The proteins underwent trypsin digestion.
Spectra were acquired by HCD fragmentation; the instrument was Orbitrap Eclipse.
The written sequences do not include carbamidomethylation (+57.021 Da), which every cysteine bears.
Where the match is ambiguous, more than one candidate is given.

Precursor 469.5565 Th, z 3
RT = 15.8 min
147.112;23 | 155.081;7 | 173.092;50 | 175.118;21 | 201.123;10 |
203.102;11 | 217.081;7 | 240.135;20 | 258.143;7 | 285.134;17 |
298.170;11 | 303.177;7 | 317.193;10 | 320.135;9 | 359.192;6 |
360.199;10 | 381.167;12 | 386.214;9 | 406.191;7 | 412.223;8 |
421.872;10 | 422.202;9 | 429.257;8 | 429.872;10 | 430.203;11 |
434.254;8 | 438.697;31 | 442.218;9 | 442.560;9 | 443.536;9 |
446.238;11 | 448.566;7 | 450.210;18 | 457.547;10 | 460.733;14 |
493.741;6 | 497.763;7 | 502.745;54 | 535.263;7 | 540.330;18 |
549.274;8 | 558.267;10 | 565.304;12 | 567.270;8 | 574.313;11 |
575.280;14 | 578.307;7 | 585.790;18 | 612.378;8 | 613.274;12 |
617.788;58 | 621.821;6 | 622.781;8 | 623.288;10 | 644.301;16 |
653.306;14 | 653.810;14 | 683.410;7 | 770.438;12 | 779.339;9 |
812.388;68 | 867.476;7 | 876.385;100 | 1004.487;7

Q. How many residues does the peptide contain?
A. Residue count: 13.

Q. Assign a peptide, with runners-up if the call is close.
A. TATEKPGM(+15.99)EEAAR, probability 0.99

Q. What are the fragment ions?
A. {"155.081": "b2-H2O+", "173.092": "b2+", "175.118": "y1+", "240.135": "internal-EK-H2O", "258.143": "internal-EK", "317.193": "y3+", "359.192": "internal-TEK", "381.167": "y7-H2O++", "438.697": "y8++", "446.238": "y4+", "493.741": "y9-H2O++", "502.745": "y9++", "535.263": "y10-CH4SO++", "558.267": "y10-H2O++", "567.270": "y10++", "575.280": "y5+", "585.790": "y11-CH4SO++", "617.788": "y11++", "644.301": "y12-H2O++", "653.306": "y12++", "653.810": "y12++ isotope", "779.339": "y7+", "812.388": "y8-CH4SO+", "876.385": "y8+", "1004.487": "y9+"}